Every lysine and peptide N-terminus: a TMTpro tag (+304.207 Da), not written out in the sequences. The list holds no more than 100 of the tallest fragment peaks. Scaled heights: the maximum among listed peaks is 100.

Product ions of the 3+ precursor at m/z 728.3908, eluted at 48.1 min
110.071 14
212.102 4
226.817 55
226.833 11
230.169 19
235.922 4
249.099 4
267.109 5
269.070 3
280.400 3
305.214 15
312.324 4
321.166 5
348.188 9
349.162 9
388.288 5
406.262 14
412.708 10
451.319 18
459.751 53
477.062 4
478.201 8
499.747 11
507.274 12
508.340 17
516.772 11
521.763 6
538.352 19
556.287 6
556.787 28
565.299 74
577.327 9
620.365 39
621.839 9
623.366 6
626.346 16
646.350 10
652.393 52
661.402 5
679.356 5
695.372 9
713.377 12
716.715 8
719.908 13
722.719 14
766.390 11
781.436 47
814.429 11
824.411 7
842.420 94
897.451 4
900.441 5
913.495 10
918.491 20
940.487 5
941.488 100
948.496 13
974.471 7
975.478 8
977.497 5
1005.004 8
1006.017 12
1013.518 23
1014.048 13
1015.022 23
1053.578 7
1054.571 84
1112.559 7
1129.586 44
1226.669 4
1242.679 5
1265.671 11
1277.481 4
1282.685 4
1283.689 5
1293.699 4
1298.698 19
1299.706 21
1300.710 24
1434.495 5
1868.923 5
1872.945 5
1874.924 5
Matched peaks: 451.319: y1, 538.352: y2, 652.393: y3, 781.436: y4, 918.491: y5, 459.751: y5++, 516.772: y6++, 1129.586: y7, 565.299: y7++, 1242.679: y8, 621.839: y8++, 406.262: b1, 626.346: b3, 713.377: b4, 842.420: b5, 941.488: b6, 1054.571: b7, 1265.671: b9, 766.390: b11++, 1112.559: y7-NH3, 556.787: y7-NH3++, 695.372: b4-H2O, 824.411: b5-H2O, 814.429: a5, 913.495: a6, 722.719: precursor-NH3+++, 212.102: internal-PN, 249.099: internal-HE-H2O, 267.109: internal-HE, 349.162: internal-PNH, 478.201: internal-PNHE, 110.071: immonium H, 305.214: intact tag
Potential peptides: {"TYGSEVLPNHENSK": 0.99}
Mods: only the fixed ones; Chemical formula: C83[13C]14H153N21[15N]4O31; Theoretical neutral mass: 2182.1515 Da; Precursor error: -0.4 ppm; Bonds covered: 12 of 13; Precursor neutral mass: 2182.151 Da

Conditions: Proteins were proteolysed with trypsin. The instrument in this experiment was Orbitrap Fusion Lumos.